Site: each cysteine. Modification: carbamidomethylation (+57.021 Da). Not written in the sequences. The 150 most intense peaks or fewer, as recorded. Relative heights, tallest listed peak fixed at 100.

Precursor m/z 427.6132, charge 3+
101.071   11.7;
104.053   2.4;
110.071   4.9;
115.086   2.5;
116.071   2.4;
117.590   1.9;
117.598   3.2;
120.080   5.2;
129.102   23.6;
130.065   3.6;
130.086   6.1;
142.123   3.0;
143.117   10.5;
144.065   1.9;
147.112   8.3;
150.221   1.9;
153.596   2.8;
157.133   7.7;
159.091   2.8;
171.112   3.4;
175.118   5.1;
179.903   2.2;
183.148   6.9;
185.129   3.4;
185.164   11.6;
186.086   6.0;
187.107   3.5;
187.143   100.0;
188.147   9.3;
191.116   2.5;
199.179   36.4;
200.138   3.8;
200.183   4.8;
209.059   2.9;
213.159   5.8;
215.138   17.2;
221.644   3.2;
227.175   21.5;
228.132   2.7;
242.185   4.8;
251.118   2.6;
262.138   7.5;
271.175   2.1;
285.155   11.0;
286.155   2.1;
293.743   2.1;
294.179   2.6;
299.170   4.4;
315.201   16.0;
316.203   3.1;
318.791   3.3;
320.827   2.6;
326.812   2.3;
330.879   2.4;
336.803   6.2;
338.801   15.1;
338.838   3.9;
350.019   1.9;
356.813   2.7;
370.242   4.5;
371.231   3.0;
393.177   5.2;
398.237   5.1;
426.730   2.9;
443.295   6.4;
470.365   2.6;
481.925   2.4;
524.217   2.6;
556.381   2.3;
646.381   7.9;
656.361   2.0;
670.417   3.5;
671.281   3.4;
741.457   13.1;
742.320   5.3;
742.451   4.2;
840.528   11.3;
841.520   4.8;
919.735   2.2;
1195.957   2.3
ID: TIIIVANLKPAK [99%]
Mods: none | Calculated monoisotopic mass: 1279.8228 Da | Species: Nitrospira moscoviensis | Observed mass: 1279.818 Da | Residues the ladder does not order: T1-I2, P10-A11
Marked peaks:
- 147.112: y1
- 315.201: y3
- 443.295: y4
- 556.381: y5
- 670.417: y6
- 741.457: y7
- 371.231: y7^2
- 840.528: y8
- 215.138: b2
- 129.102: y1-18
- 130.086: y1-17
- 200.138: y2-18
- 187.143: a2
- 285.155: internal-VAN
- 299.170: internal-ANL
- 398.237: internal-IVAN
- 188.147: a2 13C
- 316.203: y3 13C

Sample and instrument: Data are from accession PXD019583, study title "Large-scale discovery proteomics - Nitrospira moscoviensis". Organism of origin: Nitrospira moscoviensis. Experimental condition: run type: fraction series; strain: M-1; genome: NZ_CP011801.1; material: cells; medium: NOB mineral salts medium with nitrite; setting: membrane bioreactor, steady state; extract: soluble protein fraction, high pH reversed-phase fractionated; fraction: high pH fraction 8. Digestion was done with trypsin. Spectra from Q Exactive.